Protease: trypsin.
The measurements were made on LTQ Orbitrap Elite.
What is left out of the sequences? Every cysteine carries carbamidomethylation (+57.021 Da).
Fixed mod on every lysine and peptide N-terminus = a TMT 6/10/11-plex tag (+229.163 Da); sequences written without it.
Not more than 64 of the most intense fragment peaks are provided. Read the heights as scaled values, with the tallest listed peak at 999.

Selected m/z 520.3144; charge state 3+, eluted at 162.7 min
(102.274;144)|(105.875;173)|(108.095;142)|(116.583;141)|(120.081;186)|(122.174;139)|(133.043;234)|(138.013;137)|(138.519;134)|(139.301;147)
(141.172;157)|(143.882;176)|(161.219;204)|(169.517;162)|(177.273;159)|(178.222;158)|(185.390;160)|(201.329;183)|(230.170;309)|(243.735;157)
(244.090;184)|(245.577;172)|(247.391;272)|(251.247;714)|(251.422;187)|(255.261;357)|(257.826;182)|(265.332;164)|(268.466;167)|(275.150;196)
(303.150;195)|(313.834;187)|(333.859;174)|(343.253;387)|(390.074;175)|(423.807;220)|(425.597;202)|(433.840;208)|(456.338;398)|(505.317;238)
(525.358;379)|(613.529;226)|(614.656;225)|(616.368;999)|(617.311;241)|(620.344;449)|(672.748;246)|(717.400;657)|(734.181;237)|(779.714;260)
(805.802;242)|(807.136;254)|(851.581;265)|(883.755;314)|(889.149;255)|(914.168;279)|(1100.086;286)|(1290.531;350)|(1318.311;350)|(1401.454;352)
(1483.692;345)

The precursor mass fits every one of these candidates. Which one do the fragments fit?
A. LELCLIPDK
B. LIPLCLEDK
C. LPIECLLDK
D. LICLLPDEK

Candidate D. b and y ions matched: 1 for A, 3 for B, 1 for C and 6 for D.

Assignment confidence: 99%
Peak labels:
133.043 → immonium C(cam)
230.170 → cleaved tag
343.253 → b1
456.338 → b2
505.317 → y2
616.368 → b3
620.344 → y3
717.400 → y4